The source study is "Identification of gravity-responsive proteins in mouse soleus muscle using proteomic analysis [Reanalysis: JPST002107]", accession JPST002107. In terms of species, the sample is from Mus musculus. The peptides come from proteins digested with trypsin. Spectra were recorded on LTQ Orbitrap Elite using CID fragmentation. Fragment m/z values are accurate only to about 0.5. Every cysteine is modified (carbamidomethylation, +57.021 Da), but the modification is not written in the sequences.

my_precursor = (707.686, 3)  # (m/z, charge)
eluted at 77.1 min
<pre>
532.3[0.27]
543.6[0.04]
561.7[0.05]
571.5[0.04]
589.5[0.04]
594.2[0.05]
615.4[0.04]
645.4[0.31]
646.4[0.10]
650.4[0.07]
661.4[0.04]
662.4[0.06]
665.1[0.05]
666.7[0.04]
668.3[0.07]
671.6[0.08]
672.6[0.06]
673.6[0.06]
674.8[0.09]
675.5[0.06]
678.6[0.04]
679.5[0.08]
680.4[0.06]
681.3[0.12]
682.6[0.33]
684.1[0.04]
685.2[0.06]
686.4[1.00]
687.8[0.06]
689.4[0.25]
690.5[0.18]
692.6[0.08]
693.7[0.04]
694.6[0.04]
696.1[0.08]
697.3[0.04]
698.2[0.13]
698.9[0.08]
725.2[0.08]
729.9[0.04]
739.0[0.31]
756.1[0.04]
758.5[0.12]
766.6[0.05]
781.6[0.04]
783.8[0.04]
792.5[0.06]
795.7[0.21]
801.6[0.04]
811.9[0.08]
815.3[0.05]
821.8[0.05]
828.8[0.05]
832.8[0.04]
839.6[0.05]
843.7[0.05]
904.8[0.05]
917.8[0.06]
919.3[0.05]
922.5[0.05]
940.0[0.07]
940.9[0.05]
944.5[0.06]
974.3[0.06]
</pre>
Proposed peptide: LEQAEKGYEEWLLN[Deamidated]EIR
Estimated confidence: high
Calculated monoisotopic mass: 2120.0426 Da
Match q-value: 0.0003
Observed mass: 2120.036 Da
Matched peaks:
  532.3 y4
  645.4 y5
  758.5 y6
  944.5 y7
  682.6 b11^2
  739.0 b12^2
  795.7 b13^2
  681.3 b6-H2O
  674.8 y10-NH3^2 or y10-H2O^2
  646.4 y5 M+1